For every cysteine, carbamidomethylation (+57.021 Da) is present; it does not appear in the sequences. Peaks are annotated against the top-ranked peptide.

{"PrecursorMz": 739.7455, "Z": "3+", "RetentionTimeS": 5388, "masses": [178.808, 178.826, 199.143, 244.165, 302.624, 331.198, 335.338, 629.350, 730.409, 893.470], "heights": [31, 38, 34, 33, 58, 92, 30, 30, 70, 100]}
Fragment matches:
| m/z | ion |
|---|---|
| 244.165 | y2+ +PK |
| 331.198 | y3+ +S |
| 629.350 | y6+ +QGI |
| 730.409 | y7+ +T |
| 893.470 | y8+ +Y |
Candidate peptides:
1) TGNVDLVTLALNLYTQGISPK	0.90
Modified residues: none; Molecular formula: C99H165N25O32; Theoretical neutral mass: 2216.2052 Da; Explained intensity: 63%; Backbone bonds with an ion: 5 of 20; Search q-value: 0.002; Source protein: 2-isopropylmalate synthase (ASPBRDRAFT_39403, A0A1L9URD3); Location: 284-304; Protein's organism: Aspergillus brasiliensis; Order taken from the database: T1-L13, Q16-I18, P20-K21

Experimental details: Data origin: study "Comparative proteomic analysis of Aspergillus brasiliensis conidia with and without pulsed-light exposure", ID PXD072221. Sample from Aspergillus brasiliensis CBS 101740. Experimental condition: strain: CBS 101740; material: conidia; treatment: pulsed light; dose: 1.24 J/cm2. The protease here was trypsin. The experiment used Q Exactive HF as its mass spectrometer.